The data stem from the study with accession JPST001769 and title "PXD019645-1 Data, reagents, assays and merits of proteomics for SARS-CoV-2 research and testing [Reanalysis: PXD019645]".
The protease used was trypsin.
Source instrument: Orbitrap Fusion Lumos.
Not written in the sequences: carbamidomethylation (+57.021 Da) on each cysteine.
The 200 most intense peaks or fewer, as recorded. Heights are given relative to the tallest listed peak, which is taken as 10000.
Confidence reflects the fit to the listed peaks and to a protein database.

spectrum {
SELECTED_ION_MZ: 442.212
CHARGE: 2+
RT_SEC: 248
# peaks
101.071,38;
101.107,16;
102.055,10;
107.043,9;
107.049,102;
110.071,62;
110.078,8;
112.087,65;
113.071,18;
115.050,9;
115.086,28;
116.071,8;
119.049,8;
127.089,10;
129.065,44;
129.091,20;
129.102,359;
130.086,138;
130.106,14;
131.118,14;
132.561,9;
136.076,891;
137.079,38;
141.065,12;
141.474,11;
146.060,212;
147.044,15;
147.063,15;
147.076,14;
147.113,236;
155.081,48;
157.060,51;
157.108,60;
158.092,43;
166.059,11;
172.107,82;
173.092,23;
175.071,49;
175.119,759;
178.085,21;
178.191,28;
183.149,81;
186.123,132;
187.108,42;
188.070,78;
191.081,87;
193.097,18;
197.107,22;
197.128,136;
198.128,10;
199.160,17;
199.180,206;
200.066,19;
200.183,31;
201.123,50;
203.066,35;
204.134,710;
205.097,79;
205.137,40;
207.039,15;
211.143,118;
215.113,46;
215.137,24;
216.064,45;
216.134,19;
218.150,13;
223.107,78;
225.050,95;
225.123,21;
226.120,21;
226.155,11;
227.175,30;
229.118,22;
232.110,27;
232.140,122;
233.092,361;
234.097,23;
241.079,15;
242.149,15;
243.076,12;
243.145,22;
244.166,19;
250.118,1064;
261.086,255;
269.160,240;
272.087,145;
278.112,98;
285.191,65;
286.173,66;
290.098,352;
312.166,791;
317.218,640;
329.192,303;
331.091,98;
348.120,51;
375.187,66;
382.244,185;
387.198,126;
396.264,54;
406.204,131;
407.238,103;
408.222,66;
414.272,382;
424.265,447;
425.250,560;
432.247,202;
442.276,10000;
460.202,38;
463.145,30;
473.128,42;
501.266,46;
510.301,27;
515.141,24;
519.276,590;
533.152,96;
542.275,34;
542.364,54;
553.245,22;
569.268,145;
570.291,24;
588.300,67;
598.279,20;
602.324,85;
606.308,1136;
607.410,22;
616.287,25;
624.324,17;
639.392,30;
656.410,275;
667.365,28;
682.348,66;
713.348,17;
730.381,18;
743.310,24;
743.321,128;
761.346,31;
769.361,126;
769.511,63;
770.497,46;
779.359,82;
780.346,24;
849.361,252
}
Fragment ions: 147.113 [y1+], 204.134 [y2+], 317.218 [y3+], 432.247 [y4+], 519.276 [y5+], 606.308 [y6+], 278.112 [b2+], 129.102 [y1-H2O+], 130.086 [y1-NH3+], 186.123 [y2-H2O+], 187.108 [y2-NH3+], 501.266 [y5-H2O+], 588.300 [y6-H2O+], 261.086 [b2-NH3+], 348.120 [b3-NH3+], 250.118 [a2+], 272.087 [SSD-H2O internal], 290.098 [SSD internal], 101.107 [immonium K], 136.076 [immonium Y], 130.106 [y1-H2O+ M+1], 137.079 [immonium Y M+1], 205.137 [y2+ M+1]
Rank 1: NYSSDLGK (99%)
Elemental formula: C37H58N10O15 | Monoisotopic mass: 882.4083 Da | Share of listed intensity explained: 27% | Bond coverage: 6 of 7 | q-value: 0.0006 | Neutral mass: 882.409 Da | Stretches of unproven order: N1-Y2